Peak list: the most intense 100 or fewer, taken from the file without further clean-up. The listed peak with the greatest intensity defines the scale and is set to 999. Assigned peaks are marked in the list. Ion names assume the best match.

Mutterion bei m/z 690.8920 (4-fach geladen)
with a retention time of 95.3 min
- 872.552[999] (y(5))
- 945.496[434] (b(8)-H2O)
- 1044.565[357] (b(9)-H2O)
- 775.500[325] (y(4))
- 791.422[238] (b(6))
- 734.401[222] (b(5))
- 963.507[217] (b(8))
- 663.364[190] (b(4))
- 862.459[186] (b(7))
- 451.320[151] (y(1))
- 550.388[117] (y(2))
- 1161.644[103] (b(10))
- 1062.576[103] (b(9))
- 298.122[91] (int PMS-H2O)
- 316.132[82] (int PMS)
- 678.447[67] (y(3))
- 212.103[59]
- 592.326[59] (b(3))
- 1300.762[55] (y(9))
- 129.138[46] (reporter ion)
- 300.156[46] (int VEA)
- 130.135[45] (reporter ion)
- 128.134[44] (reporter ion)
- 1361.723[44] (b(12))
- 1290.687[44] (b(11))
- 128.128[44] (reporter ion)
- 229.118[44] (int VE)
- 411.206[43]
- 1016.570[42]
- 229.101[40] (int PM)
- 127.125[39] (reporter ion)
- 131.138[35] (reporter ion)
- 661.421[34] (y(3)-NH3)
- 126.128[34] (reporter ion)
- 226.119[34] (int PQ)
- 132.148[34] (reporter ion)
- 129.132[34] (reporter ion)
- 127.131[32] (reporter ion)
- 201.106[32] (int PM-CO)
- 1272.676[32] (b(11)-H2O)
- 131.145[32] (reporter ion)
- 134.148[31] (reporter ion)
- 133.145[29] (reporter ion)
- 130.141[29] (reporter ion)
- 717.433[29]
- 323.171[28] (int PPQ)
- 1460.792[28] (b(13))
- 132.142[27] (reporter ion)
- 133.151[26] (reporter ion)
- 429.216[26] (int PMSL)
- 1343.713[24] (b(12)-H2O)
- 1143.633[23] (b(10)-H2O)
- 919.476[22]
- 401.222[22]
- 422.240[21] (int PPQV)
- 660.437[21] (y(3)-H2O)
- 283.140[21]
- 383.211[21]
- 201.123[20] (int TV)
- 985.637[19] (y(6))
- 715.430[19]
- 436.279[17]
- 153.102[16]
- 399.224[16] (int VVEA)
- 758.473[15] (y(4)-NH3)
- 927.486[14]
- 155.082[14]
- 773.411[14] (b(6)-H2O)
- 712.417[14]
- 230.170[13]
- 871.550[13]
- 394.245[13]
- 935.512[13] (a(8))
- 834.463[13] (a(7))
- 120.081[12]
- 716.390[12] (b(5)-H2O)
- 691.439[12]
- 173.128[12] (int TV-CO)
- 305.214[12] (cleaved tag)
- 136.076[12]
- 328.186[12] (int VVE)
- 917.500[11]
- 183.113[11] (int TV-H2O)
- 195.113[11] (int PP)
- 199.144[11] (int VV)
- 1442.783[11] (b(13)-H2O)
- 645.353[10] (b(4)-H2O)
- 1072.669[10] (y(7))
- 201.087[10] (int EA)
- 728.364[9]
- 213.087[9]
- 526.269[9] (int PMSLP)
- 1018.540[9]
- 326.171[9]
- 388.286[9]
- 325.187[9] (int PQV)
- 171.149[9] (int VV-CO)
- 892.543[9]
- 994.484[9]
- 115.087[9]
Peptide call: [TMTpro]-GTEAAGATVVEAVPMSLPPQVK[TMTpro]
Posterior probability: 0.99
Chemical formula: C110[13C]14H208N26[15N]4O37S
Error: +0.0 ppm
Explained intensity: 91%
Cleavages seen: 18 of 21
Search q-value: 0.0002
Protein: Alpha-1-antiproteinase (Serpina1, P17475)
Protein's organism: Rattus norvegicus
Residues the ladder does not order: G1-E3, P14-M15

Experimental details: Sampled organism(s): Rattus norvegicus. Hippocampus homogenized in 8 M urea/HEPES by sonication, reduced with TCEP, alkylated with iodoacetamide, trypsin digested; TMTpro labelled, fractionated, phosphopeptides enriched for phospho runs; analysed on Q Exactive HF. Sample details: material: hippocampus; time: young adult (8 weeks old at start); tmt mix: ethanol gavage and water gavage rats; fraction: 3. The proteins had been digested by trypsin. Source instrument: Q Exactive HF.